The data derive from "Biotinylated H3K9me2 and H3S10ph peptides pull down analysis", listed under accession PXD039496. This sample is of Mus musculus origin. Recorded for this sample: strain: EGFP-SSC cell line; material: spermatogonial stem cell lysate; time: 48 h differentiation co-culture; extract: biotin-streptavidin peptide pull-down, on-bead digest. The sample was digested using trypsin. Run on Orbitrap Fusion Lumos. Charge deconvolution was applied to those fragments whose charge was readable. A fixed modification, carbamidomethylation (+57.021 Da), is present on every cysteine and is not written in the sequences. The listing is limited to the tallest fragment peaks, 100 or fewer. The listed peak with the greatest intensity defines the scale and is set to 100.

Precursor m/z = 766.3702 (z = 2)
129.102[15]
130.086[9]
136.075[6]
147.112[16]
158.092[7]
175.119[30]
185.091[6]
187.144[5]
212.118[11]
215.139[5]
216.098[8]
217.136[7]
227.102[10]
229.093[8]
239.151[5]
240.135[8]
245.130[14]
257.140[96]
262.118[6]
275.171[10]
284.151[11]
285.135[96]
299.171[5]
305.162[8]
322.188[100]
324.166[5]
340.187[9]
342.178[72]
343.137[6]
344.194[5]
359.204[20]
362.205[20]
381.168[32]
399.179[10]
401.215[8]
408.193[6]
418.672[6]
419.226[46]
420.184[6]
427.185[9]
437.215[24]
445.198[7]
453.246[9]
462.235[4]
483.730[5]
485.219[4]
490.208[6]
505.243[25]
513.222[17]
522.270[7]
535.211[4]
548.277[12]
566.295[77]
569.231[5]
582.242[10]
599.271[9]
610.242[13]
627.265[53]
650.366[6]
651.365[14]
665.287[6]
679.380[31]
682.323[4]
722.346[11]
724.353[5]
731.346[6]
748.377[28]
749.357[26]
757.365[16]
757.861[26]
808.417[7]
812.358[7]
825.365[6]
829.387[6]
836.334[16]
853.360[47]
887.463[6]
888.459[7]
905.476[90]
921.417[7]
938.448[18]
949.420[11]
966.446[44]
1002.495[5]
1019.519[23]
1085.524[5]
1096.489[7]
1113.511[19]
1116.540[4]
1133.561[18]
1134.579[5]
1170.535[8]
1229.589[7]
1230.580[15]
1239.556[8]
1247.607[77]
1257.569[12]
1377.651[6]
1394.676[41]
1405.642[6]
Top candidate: HFNNNPEIFGSQK
Conf.: high, 99%
Formula: C68H98N20O21 | Cleavages seen: 12 of 12 | Protein match: RNA-binding protein 28 (Rbm28, Q8CGC6) | Species: Mus musculus
Peak assignments:
y1-18	129.102
y1-17	130.086
y1	147.112
internal-SQ	216.098
internal-PE	227.102
internal-NN	229.093
a2	257.140
internal-FN	262.118
y2	275.171
b2	285.135
internal-PEI	340.187
internal-NNN	343.137
y3-18	344.194
y3	362.205
b3-18	381.168
b3	399.179
y4-18	401.215
b7-17^2+	418.672
y4	419.226
b7^2+	427.185
y8^2+	453.246
b8^2+	483.730
internal-FNNN	490.208
b4	513.222
y5	566.295
a5	599.271
b5-17	610.242
b5	627.265
y6	679.380
parent-18^2+	757.365
parent-17^2+	757.861
y7	808.417
a7	825.365
b7-17	836.334
b7	853.360
y8-18	887.463
y8-18 isotope	888.459
y8	905.476
a8	938.448
b8-17	949.420
b8	966.446
y9-17	1002.495
y9	1019.519
a9	1085.524
b9-17	1096.489
b9	1113.511
y10-17	1116.540
y10	1133.561
b10	1170.535
y11-18	1229.589
y11-17	1230.580
b11-18	1239.556
y11	1247.607
b11	1257.569
y12-17	1377.651
y12	1394.676